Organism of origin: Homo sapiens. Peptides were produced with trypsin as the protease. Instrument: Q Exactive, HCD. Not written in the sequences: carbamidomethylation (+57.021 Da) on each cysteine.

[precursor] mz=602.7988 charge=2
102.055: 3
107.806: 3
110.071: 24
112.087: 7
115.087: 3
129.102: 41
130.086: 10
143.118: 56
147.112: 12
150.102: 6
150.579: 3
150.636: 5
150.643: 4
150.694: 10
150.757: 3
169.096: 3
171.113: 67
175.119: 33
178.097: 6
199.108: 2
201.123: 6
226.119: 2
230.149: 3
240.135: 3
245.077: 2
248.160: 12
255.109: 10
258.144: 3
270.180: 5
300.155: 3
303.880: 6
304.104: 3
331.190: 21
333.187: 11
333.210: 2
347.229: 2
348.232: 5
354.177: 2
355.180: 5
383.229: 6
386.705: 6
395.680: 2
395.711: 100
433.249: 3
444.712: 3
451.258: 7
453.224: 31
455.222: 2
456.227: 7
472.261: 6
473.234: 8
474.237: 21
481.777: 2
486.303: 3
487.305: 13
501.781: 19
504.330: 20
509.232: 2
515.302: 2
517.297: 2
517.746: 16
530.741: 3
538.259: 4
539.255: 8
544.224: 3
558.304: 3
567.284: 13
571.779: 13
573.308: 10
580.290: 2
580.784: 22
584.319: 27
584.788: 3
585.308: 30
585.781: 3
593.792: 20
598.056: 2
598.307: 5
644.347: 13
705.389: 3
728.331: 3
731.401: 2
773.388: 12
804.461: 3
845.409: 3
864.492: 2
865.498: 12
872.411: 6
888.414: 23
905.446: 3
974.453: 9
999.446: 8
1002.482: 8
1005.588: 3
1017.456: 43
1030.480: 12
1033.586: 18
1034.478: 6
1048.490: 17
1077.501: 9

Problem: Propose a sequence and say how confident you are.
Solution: AVEDEATRGTR 99%

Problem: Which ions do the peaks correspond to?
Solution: 175.119 y1, 333.187 y3, 331.190 y6^2+, 395.711 y7^2+, 905.446 y8, 453.224 y8^2+, 1034.478 y9, 517.746 y9^2+, 567.284 y10^2+, 171.113 b2, 300.155 b3, 544.224 b5, 872.411 b8, 1030.480 b10, 472.261 y4-17, 573.308 y5-17, 644.347 y6-17, 773.388 y7-17, 386.705 y7-18^2+, 888.414 y8-17, 444.712 y8-17^2+, 1017.456 y9-17, 509.232 y9-17^2+, 143.118 a2, 1002.482 a10, 593.792 parent-18^2+, 245.077 internal ED, 102.055 imm. E, 112.087 imm. R-17

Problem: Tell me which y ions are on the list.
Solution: y1, y3, y6, y7, y8, y9 and y10.

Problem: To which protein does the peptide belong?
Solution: Talin-2 (TLN2, Q9Y4G6), residues 2135 to 2145.